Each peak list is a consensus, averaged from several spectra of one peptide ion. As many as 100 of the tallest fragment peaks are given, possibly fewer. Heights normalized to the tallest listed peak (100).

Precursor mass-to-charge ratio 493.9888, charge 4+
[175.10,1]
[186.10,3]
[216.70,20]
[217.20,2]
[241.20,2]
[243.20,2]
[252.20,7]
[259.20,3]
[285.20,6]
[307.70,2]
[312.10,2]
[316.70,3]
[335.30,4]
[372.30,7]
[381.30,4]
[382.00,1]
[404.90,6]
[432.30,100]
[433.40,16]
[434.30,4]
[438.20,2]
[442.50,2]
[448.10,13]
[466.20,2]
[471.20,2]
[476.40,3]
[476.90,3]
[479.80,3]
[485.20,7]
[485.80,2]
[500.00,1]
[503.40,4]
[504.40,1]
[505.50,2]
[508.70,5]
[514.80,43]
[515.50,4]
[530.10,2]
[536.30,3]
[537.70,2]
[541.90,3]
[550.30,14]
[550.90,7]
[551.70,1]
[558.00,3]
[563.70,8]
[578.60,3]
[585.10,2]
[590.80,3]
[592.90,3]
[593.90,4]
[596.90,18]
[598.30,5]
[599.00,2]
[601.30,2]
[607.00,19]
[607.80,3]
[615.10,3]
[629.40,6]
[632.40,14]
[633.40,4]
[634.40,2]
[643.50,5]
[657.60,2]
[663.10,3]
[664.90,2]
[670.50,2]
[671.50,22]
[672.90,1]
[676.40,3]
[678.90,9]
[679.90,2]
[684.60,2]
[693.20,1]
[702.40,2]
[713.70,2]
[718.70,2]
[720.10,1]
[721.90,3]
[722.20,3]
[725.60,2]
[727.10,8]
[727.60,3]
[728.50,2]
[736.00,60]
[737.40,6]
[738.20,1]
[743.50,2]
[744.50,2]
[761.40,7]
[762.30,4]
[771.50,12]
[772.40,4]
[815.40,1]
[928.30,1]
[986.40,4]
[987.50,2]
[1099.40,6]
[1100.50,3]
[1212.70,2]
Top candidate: NAVSFGHSWILEEAPC(+57.02)R
Match confidence: 0.99
Molecular formula: C87H129N25O26S; Protein: Vitellogenin-2 (VTG2, P02845); Organism: Gallus gallus; Stretches of unproven order: N1-A2, F5-I10, C16-R17
Fragment assignments: 335.30 [y2] | 432.30 [y3] | 216.70 [y3++] | 503.40 [y4] | 252.20 [y4++] | 632.40 [y5] | 761.40 [y6] | 563.70 [y14+++] | 596.90 [y15+++] | 186.10 [b2] | 285.20 [b3] | 372.30 [b4] | 550.30 [b10++] | 1212.70 [b11] | 607.00 [b11++] | 671.50 [b12++] | 736.00 [b13++] | 771.50 [b14++] | 433.40 [y3 M+1] | 504.40 [y4 M+1] | 633.40 [y5 M+1] | 762.30 [y6 M+1]

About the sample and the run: The sample was sourced from Gallus gallus. The data were collected using CID fragmentation. MS2 resolution: low (0.5 m/z tolerance).